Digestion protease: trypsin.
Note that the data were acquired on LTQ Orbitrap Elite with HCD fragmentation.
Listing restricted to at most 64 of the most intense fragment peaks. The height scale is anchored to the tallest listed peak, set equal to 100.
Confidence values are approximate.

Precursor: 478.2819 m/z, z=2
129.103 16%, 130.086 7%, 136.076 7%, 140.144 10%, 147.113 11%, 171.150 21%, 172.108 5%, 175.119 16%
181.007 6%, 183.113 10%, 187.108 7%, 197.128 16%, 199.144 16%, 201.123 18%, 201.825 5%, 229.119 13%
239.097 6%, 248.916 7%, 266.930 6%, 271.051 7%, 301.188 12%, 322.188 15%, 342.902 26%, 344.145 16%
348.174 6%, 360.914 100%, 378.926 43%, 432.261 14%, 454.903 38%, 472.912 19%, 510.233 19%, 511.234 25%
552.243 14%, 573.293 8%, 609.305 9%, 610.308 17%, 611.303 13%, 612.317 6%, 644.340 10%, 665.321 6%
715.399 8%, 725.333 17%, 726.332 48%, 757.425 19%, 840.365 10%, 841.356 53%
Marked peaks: y1+ +K at 147.113; y3+ +PG at 301.188; y6+ +TGN at 573.293; y7+ +A at 644.340; y8+ +L at 757.425; b2+ +VV at 199.144; y1-H2O+ at 129.103; y1-NH3+ at 130.086; y2-NH3+ at 187.108; a2+ at 171.150
Candidates, best first:
1. VVLATGNPGK, 90%
PTMs: none
Elemental formula: C42H74N12O13
Monoisotopic mass: 954.5498 Da
Error: -0.6 ppm
Share of listed intensity explained: 16%
Cleavages seen: 5 of 9
Stretches of unproven order: T5-N7, P8-G9